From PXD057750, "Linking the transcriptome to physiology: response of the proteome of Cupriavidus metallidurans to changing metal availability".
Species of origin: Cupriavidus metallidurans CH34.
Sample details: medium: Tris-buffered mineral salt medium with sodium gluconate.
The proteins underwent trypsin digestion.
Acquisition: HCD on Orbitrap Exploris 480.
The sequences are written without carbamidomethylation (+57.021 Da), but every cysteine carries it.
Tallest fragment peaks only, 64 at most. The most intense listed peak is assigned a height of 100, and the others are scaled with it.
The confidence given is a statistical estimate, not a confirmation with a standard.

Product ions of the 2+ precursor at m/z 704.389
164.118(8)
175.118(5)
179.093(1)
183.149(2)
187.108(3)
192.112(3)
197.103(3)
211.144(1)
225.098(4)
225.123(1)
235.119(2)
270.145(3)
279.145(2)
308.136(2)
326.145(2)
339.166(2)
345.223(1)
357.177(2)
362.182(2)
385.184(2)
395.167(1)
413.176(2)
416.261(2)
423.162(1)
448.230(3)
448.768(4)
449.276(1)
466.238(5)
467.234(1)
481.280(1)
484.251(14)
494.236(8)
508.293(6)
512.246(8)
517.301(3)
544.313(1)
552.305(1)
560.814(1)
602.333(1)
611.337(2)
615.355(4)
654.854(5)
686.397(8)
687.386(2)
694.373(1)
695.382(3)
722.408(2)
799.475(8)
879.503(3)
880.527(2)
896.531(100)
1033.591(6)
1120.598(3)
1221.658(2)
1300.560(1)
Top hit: VSTSHPLAAQAGLR
Confidence: high, 99%
Mods: none
Theoretical neutral mass: 1406.7630 Da
Backbone bonds with an ion: 12 of 13
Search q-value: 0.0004
Source protein: Glutathione hydrolase proenzyme (ggt, Q1LQ68)
Location: 23-36
Termini: one end was not made by the enzyme
Residues the ladder does not order: G12-L13
Fragment matches: {"896.531": "y9", "484.251": "a5", "686.397": "y7", "799.475": "y8", "512.246": "b5", "494.236": "b5-H2O", "1033.591": "y10", "175.118": "y1", "654.854": "y13++", "615.355": "y6", "448.768": "y9++", "225.098": "int(SH)", "517.301": "y10++", "197.103": "int(SH-CO)", "879.503": "y9-NH3", "187.108": "b2", "695.382": "precursor-H2O++", "270.145": "b3-H2O", "235.119": "int(HP)", "183.149": "int(PL-CO)", "357.177": "b4-H2O", "611.337": "y12++", "413.176": "int(STSH)", "326.145": "int(TSH)", "416.261": "y4", "308.136": "int(TSH-H2O)", "1221.658": "y12", "544.313": "y5", "552.305": "y11-NH3++", "211.144": "int(PL)", "345.223": "y3", "560.814": "y11++", "602.333": "y12-H2O++"}